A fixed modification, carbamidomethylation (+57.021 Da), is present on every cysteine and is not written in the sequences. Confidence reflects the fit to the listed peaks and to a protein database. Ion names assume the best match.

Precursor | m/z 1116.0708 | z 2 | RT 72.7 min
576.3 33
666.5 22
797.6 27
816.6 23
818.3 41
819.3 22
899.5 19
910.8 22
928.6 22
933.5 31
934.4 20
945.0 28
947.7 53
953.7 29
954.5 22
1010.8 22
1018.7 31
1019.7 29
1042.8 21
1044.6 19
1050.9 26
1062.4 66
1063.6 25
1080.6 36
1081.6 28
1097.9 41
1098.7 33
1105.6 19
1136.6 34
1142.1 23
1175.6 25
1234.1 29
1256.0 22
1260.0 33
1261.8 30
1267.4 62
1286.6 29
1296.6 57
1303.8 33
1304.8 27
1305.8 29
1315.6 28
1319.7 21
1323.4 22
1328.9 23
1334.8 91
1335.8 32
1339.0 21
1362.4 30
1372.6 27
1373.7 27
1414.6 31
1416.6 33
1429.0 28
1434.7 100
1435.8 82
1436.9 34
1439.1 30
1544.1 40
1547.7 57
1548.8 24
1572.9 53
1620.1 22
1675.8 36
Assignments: y4 at 576.3, y6 +EL at 818.3, y7 +D at 933.5, y8 +E at 1062.4, y9 +L at 1175.6, y10 +Q at 1303.8, y11 +M at 1434.7, y12 +L at 1547.7, y14 +GA at 1675.8, y16²⁺ +TE at 953.7, b8 at 797.6, b9 +M at 928.6, y8-H2O at 1044.6, y10-NH3 at 1286.6, b7-H2O at 666.5, y6 13C at 819.3, y7 13C at 934.4, y8 13C at 1063.6, y10 13C at 1304.8, y11 13C at 1435.8, y12 13C at 1548.8
Ranked matches:
1. LVITEGALMQLEDELYEHK | 99%
Modified residues: none; Precursor error: +3.5 ppm; Explained intensity: 36%; Backbone bonds with an ion: 10 of 18; From protein: Large ribosomal subunit protein uL4m (Tb11.02.3810, Q385G8); Observed mass: 2230.127 Da

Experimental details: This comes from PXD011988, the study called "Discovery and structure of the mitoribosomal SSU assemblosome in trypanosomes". The sample material stems from Trypanosoma brucei brucei TREU927. Sample conditions: strain: TREU927; material: affinity-purified mitoribosomal small subunit assembly intermediate. Cleavage enzyme: trypsin. The instrument was LTQ Orbitrap Elite. Low-resolution MS/MS; allow 0.5 m/z on fragment masses.